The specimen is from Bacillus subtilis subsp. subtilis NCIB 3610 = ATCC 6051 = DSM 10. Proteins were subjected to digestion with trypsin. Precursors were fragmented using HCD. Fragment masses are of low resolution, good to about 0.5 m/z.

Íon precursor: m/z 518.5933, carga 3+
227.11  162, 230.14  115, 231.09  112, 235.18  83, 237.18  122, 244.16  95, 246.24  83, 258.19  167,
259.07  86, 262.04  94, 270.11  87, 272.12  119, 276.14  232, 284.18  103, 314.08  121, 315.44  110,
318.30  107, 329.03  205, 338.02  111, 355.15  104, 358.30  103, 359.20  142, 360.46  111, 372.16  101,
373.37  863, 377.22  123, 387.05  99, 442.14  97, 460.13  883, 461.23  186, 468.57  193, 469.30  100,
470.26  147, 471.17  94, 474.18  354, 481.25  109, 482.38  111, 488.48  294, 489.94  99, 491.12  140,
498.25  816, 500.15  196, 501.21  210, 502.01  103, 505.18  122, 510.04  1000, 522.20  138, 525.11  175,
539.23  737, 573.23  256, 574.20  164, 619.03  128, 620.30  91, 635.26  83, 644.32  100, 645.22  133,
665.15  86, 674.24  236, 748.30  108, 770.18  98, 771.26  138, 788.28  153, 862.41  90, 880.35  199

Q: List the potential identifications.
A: KFTQC[Carbamidomethyl]TNTISPEK
Assignment confidence: 99%

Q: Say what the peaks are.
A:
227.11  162 n/a, 230.14  115 n/a, 231.09  112 n/a, 235.18  83 n/a, 237.18  122 n/a, 244.16  95 n/a, 246.24  83 n/a, 258.19  167 n/a,
259.07  86 n/a, 262.04  94 n/a, 270.11  87 n/a, 272.12  119 n/a, 276.14  232 y2 or b2, 284.18  103 n/a, 314.08  121 n/a, 315.44  110 n/a,
318.30  107 n/a, 329.03  205 n/a, 338.02  111 n/a, 355.15  104 y3-H2O, 358.30  103 n/a, 359.20  142 n/a, 360.46  111 n/a, 372.16  101 n/a,
373.37  863 n/a, 377.22  123 b3, 387.05  99 n/a, 442.14  97 y4-H2O, 460.13  883 y4, 461.23  186 y4 isotope, 468.57  193 n/a, 469.30  100 n/a,
470.26  147 n/a, 471.17  94 n/a, 474.18  354 n/a, 481.25  109 n/a, 482.38  111 n/a, 488.48  294 n/a, 489.94  99 n/a, 491.12  140 b8++,
498.25  816 n/a, 500.15  196 n/a, 501.21  210 n/a, 502.01  103 n/a, 505.18  122 b4, 510.04  1000 n/a, 522.20  138 n/a, 525.11  175 y9++,
539.23  737 b9-H2O++ or b9-NH3++, 573.23  256 y5, 574.20  164 n/a, 619.03  128 n/a, 620.30  91 n/a, 635.26  83 n/a, 644.32  100 n/a, 645.22  133 n/a,
665.15  86 b5, 674.24  236 y6, 748.30  108 b6-H2O, 770.18  98 n/a, 771.26  138 n/a, 788.28  153 y7, 862.41  90 n/a, 880.35  199 b7

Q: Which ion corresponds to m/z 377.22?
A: Ion: b3. m/z: 377.22. Corresponds to the first 3 residues (KFT), charge 1+.